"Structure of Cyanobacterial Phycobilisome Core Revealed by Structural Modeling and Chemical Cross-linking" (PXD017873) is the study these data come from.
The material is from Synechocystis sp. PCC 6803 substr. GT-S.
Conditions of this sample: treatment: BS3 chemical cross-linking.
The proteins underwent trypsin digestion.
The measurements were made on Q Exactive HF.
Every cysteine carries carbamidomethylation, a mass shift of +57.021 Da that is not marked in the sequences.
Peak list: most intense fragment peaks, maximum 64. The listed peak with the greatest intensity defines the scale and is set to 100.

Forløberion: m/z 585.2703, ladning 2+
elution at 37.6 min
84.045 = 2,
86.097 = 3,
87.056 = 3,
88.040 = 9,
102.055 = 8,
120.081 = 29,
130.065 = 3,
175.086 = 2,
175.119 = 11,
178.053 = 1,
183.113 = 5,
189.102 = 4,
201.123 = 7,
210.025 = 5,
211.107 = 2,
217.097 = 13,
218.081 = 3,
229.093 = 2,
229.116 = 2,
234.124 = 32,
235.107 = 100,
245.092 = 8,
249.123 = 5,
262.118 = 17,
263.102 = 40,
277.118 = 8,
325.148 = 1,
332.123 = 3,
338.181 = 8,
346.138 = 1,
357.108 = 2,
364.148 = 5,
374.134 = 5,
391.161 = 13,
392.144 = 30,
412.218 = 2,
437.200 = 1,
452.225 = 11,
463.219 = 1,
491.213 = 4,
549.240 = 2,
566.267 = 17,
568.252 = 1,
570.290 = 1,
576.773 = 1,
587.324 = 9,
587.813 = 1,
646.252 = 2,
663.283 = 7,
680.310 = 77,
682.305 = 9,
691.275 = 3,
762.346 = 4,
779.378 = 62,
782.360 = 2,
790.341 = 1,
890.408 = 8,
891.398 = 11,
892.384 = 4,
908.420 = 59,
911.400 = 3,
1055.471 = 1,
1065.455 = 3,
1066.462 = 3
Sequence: NFEVNNNYR [very high]
Modified residues: none
Calculated monoisotopic mass: 1168.5261 Da
Intensity explained: 60%
Protein: Photosystem I-associated linker protein CpcL (cpcL, P74625)
Order not fixed by the main ion series: N1-F2
Peak labels: y5 680.310, y6 779.378, y7 908.420, a2 234.124, F immonium 120.081, y4 566.267, b2 262.118, b3 391.161, y7-17 891.398, y1 175.119, y3 452.225, E immonium 102.055, y7-18 890.408, b2-17 245.092, internal-FE 277.118, y2 338.181, y5-17 663.283, internal-EV-28 201.123, b3-17 374.134, internal-FE-28 249.123, y6-17 762.346, a1 87.056, E-18 immonium 84.045, internal-NN 229.093, internal-EV-18 211.107, y4-17 549.240, internal-EV 229.116